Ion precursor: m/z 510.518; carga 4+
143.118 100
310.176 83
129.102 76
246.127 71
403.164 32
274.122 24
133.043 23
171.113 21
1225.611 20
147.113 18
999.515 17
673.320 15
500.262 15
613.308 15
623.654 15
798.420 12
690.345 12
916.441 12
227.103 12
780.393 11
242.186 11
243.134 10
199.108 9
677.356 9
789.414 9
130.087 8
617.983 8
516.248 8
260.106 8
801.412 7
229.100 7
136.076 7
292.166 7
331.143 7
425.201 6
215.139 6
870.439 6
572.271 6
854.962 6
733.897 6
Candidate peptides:
1. AVC[+57.0215]LELKPEPTKTFDYK, 0.99
Bonds covered: 13 of 16 | Residues whose order the peaks leave open: A1-V2, P8-E9, P10-T11
Matched peaks:
* 143.118 = a2+
* 310.176 = y2+
* 129.102 = y1-H2O+
* 246.127 = int. C[+57.0215]L-CO
* 403.164 = int. C[+57.0215]LE
* 274.122 = int. C[+57.0215]L
* 133.043 = C(cam) immonium
* 171.113 = b2+
* 1225.611 = y10+
* 147.113 = y1+
* 999.515 = y8+
* 673.320 = y5+
* 500.262 = y8++
* 613.308 = y10++
* 623.654 = y15+++
* 798.420 = y13++
* 690.345 = int. PTKTFD
* 227.103 = int. PE
* 242.186 = int. LK
* 243.134 = int. LE
* 199.108 = int. PT
* 677.356 = y11++
* 789.414 = y13-H2O++
* 130.087 = y1-NH3+
* 516.248 = int. C[+57.0215]LEL
* 260.106 = int. VC[+57.0215]
* 801.412 = y6+
* 136.076 = Y immonium
* 292.166 = y2-H2O+
* 331.143 = b3+
* 425.201 = y3+
* 215.139 = int. LE-CO
* 572.271 = y4+
* 854.962 = y14++
* 733.897 = y12++

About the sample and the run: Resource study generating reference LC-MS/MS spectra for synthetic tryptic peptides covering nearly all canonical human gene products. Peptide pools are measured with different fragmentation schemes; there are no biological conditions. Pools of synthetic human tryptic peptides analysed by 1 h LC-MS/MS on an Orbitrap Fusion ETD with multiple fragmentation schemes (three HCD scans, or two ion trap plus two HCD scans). The sample: run type: standard. Ions fragmented via HCD. Source: synthetic peptides.